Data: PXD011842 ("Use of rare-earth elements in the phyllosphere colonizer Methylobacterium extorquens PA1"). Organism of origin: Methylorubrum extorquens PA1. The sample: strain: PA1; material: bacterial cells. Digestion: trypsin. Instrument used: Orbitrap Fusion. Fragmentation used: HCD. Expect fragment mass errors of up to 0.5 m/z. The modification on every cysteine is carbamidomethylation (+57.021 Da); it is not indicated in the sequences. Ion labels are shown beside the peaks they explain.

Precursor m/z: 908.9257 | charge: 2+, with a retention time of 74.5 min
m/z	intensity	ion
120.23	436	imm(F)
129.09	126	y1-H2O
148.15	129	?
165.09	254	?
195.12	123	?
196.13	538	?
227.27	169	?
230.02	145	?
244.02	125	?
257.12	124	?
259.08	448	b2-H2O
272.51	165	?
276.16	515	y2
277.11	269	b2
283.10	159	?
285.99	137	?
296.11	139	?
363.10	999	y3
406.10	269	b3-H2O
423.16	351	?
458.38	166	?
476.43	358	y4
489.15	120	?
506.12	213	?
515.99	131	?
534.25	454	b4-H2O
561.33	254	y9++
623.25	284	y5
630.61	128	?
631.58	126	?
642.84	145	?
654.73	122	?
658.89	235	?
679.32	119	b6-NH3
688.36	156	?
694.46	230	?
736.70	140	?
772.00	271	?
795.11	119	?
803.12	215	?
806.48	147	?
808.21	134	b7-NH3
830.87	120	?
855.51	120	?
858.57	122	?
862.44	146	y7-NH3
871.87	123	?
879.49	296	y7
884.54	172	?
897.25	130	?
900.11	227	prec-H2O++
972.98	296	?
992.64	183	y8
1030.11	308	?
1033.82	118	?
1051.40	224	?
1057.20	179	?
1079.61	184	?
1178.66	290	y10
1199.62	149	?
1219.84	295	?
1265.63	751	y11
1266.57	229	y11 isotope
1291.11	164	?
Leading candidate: EM(ox)FQSGELQQFLSEK (0.99)
Modifications: oxidation on M2
Monoisotopic mass: 1815.8349 Da
Error: +1.1 ppm
Cleavages seen: 10 of 14
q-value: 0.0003
Order not shown by the fragments: E1-M2, F3-Q4, E14-K15